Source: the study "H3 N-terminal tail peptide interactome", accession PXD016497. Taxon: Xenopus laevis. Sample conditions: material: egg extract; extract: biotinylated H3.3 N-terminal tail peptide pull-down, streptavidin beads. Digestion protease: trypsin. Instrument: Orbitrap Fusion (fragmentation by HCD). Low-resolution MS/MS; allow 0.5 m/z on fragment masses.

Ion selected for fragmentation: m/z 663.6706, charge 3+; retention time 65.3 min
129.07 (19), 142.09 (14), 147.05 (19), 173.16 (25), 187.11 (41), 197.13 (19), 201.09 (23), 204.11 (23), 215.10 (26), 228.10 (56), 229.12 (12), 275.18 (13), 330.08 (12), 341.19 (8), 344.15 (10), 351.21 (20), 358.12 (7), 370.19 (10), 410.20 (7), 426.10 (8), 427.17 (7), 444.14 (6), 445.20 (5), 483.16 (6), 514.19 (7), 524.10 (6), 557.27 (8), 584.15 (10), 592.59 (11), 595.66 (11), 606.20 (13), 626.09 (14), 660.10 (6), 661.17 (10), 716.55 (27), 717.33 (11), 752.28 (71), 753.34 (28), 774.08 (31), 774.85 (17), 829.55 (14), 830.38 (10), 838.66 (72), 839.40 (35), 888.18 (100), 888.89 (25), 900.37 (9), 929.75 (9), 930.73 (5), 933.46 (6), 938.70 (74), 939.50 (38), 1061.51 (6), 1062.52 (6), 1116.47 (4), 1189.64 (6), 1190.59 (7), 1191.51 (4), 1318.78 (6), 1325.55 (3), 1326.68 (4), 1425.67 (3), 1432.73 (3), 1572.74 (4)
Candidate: ITVEDLEKERDFYFGK
Est. probability: 0.99
Molecular formula: C91H137N21O29
Precursor mass error: +0.4 ppm
Intensity explained: 50%
Bonds covered: 13 of 15
Neutral mass: 1987.990 Da
Peaks accounted for: 147.05 -> y1, 204.11 -> y2, 351.21 -> y3, 514.19 -> y4, 661.17 -> y5, 1061.51 -> y8, 1189.64 -> y9, 595.66 -> y9(2+), 1318.78 -> y10, 660.10 -> y10(2+), 716.55 -> y11(2+), 774.08 -> y12(2+), 838.66 -> y13(2+), 888.18 -> y14(2+), 592.59 -> y14(3+), 938.70 -> y15(2+), 626.09 -> y15(3+), 215.10 -> b2, 129.07 -> y1-H2O, 829.55 -> y13-H2O(2+), 197.13 -> b2-H2O, 187.11 -> a2